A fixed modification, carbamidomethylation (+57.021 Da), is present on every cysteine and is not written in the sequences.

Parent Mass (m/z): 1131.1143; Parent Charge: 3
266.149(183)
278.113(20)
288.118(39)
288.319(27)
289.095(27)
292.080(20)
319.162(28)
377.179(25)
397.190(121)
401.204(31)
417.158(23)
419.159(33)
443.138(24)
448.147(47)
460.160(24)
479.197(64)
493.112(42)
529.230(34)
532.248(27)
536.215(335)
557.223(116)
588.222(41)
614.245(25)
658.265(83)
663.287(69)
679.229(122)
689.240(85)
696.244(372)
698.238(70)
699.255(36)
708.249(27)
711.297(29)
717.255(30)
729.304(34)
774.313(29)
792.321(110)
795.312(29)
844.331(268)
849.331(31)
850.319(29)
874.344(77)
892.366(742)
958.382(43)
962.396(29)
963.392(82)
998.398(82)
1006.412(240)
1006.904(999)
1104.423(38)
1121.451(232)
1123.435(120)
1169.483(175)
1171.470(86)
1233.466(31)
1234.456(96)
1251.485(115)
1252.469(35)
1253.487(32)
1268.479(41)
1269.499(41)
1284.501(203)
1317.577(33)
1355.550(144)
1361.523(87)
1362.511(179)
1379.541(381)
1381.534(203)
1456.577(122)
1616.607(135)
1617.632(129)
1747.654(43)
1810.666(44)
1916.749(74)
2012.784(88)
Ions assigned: 319.162 is y3, 479.197 is y4, 536.215 is y5, 696.244 is y6, 795.312 is y7, 892.366 is y8, 1006.412 is y9, 1169.483 is y10, 1284.501 is y11, 1355.550 is y12, 1456.577 is y13, 1616.607 is y14, 1747.654 is y15, 874.344 is y15 2+, 958.382 is y17 2+, 2012.784 is y18, 1006.904 is y18 2+, 401.204 is b4, 532.248 is b5, 663.287 is b6, 792.321 is b7, 963.392 is b9, 1123.435 is b10, 1251.485 is b11, 1379.541 is b12, 679.229 is y6-NH3, 998.398 is y18-NH3 2+, 774.313 is b7-H2O, 1233.466 is b11-H2O, 1234.456 is b11-NH3, 1361.523 is b12-H2O, 1362.511 is b12-NH3, 266.149 is internal PPA, 278.113 is internal YN, 288.118 is internal ATD, 289.095 is internal CQ, 292.080 is internal MC, 397.190 is internal PPAM, 417.158 is internal CQQ, 419.159 is internal ATDM, 448.147 is internal CTAD, 460.160 is internal GNCQ, 557.223 is internal PPAMC, 689.240 is internal PVCGCD
Assignment: IATDMMEGNCQQPPAMCTADYNPVCGCDGK 99%
Modifications: only the fixed ones; Calculated monoisotopic mass: 3390.3212 Da; Mass error: -0.0 ppm; Matched intensity: 77%

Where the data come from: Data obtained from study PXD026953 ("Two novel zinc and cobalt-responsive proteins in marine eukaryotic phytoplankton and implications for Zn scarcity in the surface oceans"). Log-phase biomass pooled from duplicate cultures; SDS/HEPES lysis, DTT/iodoacetamide, magnetic bead (SP3-like) cleanup, overnight trypsin digestion; reverse-phase LC-MS/MS on a Q Exactive, technical triplicate injections, spectral counting. Sample details: organism: Thalassiosira pseudonana; strain: CCMP1335; material: whole cells; treatment: zinc added (no cobalt); time: log phase; medium: EDTA-buffered trace metal seawater medium. Protease used: trypsin. Instrument of acquisition: Q Exactive.